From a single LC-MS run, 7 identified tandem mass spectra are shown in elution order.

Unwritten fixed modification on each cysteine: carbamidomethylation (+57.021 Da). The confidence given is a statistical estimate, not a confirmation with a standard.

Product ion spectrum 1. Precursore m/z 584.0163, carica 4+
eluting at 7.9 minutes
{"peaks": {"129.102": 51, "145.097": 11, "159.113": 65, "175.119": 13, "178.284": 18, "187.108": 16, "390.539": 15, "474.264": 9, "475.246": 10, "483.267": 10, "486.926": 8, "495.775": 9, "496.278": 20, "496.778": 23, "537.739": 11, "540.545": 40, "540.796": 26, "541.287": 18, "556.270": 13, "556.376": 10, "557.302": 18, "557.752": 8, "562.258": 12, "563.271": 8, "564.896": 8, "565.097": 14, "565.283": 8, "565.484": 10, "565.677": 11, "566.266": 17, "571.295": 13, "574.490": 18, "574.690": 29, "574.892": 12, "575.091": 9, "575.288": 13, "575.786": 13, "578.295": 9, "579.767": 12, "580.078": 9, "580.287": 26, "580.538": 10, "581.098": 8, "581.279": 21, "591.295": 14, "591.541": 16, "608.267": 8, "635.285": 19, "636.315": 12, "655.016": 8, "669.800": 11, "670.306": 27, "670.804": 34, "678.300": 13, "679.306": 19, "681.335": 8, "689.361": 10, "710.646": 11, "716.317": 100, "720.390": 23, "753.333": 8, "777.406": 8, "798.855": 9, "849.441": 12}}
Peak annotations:
mz,ion
129.102,y1-H2O
159.113,a2
187.108,b2
475.246,y9^2+
562.258,y20^4+
579.767,prec-NH3^4+
608.267,y5
635.285,b11^2+
678.300,y18^3+
679.306,y6
716.317,y19^3+
Candidate sequences:
  SVNETHSDRENDAAKASDCVK, good
PTMs: only the fixed ones; Molecular formula: C91H149N31O39S; Calculated mass: 2332.0350 Da; Explained intensity: 30%; Backbone bonds with an ion: 7 of 20; Organism: Mus musculus

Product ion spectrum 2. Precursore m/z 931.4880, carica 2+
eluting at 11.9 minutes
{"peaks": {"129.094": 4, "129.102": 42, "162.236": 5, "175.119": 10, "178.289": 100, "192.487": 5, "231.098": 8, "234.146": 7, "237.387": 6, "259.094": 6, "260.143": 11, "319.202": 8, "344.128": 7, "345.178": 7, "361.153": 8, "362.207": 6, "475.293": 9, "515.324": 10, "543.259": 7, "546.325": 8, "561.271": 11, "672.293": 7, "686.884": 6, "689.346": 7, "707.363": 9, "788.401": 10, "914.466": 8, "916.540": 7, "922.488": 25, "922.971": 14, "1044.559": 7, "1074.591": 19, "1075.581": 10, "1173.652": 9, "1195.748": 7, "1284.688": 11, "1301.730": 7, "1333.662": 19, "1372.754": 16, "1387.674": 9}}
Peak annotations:
mz,ion
129.102,y1-H2O
231.098,b2
234.146,y2
260.143,int(MK)
344.128,b3-H2O
345.178,y3-NH3
362.207,y3
475.293,y4
543.259,b5-H2O
546.325,y5
561.271,b5
672.293,b6-NH3
686.884,y13^2+
788.401,b7
922.488,prec-H2O^2+
922.971,prec-NH3^2+
1074.591,y10
1173.652,y11
1284.688,y12-NH3
1301.730,y12
1372.754,y13
1387.674,b13
Candidate sequences:
  ETMKAQVAEKEAALQSK, firm
PTMs: none; Molecular formula: C78H136N22O28S; Calculated mass: 1860.9615 Da; Explained intensity: 52%; Backbone bonds with an ion: 9 of 16; Organism: Mus musculus

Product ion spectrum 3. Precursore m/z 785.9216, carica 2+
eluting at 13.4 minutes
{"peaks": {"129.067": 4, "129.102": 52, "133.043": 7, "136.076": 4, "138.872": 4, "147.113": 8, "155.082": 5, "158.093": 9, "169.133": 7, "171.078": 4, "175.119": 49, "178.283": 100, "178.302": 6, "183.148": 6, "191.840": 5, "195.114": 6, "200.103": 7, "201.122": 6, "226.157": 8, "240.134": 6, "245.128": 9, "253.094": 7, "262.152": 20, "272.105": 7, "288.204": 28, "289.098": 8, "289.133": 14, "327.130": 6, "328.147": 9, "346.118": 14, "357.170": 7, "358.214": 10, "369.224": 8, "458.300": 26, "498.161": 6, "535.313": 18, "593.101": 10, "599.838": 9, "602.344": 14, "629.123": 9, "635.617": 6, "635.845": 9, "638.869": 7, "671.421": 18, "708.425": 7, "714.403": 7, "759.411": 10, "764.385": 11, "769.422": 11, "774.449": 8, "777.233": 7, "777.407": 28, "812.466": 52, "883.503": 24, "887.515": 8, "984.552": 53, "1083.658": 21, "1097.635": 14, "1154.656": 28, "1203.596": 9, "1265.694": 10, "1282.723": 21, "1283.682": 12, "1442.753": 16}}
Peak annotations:
mz,ion
133.043,imm. C(cam)
158.093,y1-NH3
175.119,y1
272.105,b2-NH3
289.133,b2
346.118,int(CQG)
777.407,prec-NH3^2+
812.466,y7
883.503,y8
984.552,y9
1097.635,y10
1154.656,y11
1265.694,y12-NH3
1282.723,y12
1442.753,y13
Candidate sequences:
  KCQGITAPIEAQVR, firm
PTMs: only the fixed ones; Molecular formula: C66H115N21O21S; Calculated mass: 1569.8297 Da; Explained intensity: 37%; Backbone bonds with an ion: 8 of 13; Organism: Mus musculus

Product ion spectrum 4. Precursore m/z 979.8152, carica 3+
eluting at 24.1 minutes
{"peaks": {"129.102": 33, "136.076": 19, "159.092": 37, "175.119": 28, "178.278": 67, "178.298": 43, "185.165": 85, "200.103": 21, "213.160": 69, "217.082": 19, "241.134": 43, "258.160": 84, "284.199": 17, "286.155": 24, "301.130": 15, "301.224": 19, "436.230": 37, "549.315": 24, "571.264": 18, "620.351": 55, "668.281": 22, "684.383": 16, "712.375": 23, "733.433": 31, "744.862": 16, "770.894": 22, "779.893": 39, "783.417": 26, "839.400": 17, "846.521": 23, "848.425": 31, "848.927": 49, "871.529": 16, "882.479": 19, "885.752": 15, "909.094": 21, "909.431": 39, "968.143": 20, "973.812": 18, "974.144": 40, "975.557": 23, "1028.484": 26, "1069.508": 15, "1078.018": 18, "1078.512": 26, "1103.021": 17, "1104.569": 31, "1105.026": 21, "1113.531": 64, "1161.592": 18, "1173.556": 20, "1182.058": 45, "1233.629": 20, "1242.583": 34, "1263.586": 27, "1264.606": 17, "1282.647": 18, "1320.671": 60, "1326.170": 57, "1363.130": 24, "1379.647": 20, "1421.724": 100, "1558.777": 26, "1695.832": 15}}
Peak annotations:
mz,ion
136.076,imm. Y
175.119,y1
185.165,a2
200.103,int(AQ)
213.160,b2
217.082,int(SE)
284.199,b3
301.130,int(YH)
436.230,y3
549.315,y4
620.351,y5
684.383,a6
712.375,b6
733.433,y6
770.894,y13-H2O^2+
779.893,y13^2+
783.417,b7
846.521,y7
848.425,y14^2+
848.927,y14^2+ M+1
882.479,b8
909.094,y23^3+
909.431,y23^3+ M+1
973.812,prec-H2O^3+
974.144,prec-NH3^3+
975.557,y8
1028.484,y17^2+
1069.508,y18-NH3^2+
1078.018,y18^2+
1078.512,y18^2+ M+1
1103.021,b19^2+
1105.026,y19-NH3^2+
1113.531,y19^2+
1173.556,y20-NH3^2+
1182.058,y20^2+
1233.629,y10
1242.583,b11
1263.586,y21^2+
1320.671,y11
1363.130,y23^2+
1379.647,b12
1421.724,y12
1558.777,y13
1695.832,y14
Candidate sequences:
  VIAQYHAVMNDHHTSEEELLAIFNR, firm
PTMs: none; Molecular formula: C129H197N37O40S; Calculated mass: 2936.4239 Da; Explained intensity: 69%; Backbone bonds with an ion: 19 of 24; Organism: Mus musculus

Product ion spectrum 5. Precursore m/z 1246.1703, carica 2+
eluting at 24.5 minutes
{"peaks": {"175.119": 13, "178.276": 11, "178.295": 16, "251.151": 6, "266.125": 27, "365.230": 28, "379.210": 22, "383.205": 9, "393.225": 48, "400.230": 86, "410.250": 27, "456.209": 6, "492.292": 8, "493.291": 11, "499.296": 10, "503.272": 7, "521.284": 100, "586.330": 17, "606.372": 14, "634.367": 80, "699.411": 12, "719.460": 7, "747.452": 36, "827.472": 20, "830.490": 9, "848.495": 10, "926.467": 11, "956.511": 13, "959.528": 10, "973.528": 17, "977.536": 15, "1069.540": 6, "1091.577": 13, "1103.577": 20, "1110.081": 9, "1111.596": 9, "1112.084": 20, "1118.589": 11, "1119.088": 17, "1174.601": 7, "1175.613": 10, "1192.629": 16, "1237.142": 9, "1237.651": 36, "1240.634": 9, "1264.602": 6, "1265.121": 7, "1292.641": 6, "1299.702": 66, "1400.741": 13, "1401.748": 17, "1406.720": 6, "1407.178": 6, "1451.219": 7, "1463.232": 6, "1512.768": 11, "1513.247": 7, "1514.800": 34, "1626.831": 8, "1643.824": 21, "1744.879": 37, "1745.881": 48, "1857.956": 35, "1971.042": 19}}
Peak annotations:
mz,ion
175.119,y1
251.151,int(IH)
266.125,int(HQ)
365.230,a4
379.210,int(IHQ)
383.205,y3-NH3
393.225,b4
400.230,y3
492.292,int(IHQI)
499.296,y4
503.272,b5-H2O
521.284,b5
586.330,y5
606.372,a6
634.367,b6
699.411,y6
747.452,b7
827.472,y7
830.490,b8-H2O
848.495,b8
956.511,y8
959.528,b9-H2O
977.536,b9
1091.577,b10
1103.577,y9
1110.081,y19-NH3^2+
1118.589,y19^2+
1119.088,y19^2+ M+1
1174.601,b11-H2O
1175.613,b11-NH3
1192.629,b11
1237.142,prec-H2O^2+
1237.651,prec-NH3^2+
1299.702,y11
1400.741,y12
1401.748,y12 M+1
1514.800,y13
1626.831,y14-NH3
1643.824,y14
1744.879,y15
1745.881,y15 M+1
1857.956,y16
1971.042,y17
Candidate sequences:
  AAIHQILTENTPVFEQLSVPQR, firm
PTMs: none; Molecular formula: C111H179N31O34; Calculated mass: 2490.3231 Da; Explained intensity: 83%; Backbone bonds with an ion: 17 of 21; Organism: Mus musculus

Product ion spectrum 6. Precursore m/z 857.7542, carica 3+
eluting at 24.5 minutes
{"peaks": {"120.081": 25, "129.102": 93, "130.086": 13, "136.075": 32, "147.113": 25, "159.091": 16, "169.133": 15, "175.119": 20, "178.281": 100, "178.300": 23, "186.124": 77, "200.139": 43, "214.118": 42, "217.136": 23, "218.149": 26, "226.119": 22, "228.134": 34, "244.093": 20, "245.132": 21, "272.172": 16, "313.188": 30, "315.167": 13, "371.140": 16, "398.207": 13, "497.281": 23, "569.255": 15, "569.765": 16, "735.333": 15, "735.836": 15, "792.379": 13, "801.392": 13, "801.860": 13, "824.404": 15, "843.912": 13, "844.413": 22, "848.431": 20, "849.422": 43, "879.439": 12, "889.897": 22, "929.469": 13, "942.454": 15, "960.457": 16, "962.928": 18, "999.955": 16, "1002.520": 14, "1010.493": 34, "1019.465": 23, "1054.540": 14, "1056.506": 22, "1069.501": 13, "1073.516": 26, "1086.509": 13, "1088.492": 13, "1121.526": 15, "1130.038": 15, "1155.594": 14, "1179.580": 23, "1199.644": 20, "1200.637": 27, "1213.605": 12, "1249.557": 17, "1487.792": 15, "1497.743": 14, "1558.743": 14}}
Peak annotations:
mz,ion
120.081,imm. F
129.102,y1-H2O
130.086,y1-NH3
136.075,imm. Y
147.113,y1
186.124,a2
214.118,b2
313.188,b3
315.167,int(QVS)
801.392,b7-H2O
824.404,y7
848.431,y15^2+
942.454,y17^2+
999.955,y18^2+
1010.493,y9
1056.506,y19^2+
1121.526,y20-NH3^2+
1130.038,y20^2+
1179.580,y21^2+
1558.743,y14
Candidate sequences:
  NVVFIDMGHSAYQVSVCAFNKGK, good
PTMs: only the fixed ones; Molecular formula: C114H175N31O33S2; Calculated mass: 2570.2410 Da; Explained intensity: 38%; Backbone bonds with an ion: 10 of 22; Organism: Mus musculus

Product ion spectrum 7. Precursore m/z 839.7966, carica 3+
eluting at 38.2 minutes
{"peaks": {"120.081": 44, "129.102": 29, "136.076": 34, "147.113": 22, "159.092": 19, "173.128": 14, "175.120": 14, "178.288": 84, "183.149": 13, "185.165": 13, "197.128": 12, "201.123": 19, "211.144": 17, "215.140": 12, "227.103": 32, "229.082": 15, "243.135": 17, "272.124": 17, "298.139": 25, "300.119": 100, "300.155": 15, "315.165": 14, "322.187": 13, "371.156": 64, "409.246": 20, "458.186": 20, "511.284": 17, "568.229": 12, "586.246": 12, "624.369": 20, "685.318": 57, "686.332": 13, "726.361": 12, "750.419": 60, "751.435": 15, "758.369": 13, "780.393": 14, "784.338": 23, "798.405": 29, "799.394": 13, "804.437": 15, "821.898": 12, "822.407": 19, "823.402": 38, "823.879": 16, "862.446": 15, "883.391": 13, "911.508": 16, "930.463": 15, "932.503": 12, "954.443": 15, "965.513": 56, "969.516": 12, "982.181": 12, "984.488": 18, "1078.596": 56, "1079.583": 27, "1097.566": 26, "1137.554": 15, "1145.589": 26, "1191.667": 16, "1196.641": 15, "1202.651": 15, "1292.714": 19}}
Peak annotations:
mz,ion
129.102,y1-H2O
136.076,imm. Y
147.113,y1
173.128,int(LS-CO)
183.149,int(PL-CO)
197.128,int(LT-H2O)
201.123,int(LS)
211.144,int(PL)
215.140,int(LT)
229.082,b2
272.124,a3
300.119,b3
315.165,int(SQV)
371.156,b4
409.246,y3
458.186,b5
568.229,b6-H2O
586.246,b6
685.318,b7
750.419,y6
780.393,b8-H2O
798.405,b8
965.513,y8
1078.596,y9
1191.667,y10
1202.651,y23^2+
1292.714,y11
Candidate sequences:
  [Acetyl]-ADAASQVLLGSGLTILSQPLMYVK, firm
PTMs: acetylation on the N-terminus; Molecular formula: C113H189N27O35S; Calculated mass: 2516.3560 Da; Explained intensity: 51%; Backbone bonds with an ion: 15 of 23; Organism: Mus musculus

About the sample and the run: Organism(s): Mus musculus. Experimental condition: material: chromatoid body from testis; genotype: control (Smg6 floxed, Ngn3-Cre negative); extract: DDX4 immunoprecipitation (chromatoid body isolation). The protein sample was treated with trypsin for digestion. Instrument used: LTQ Orbitrap Elite. Fragmentation used: HCD.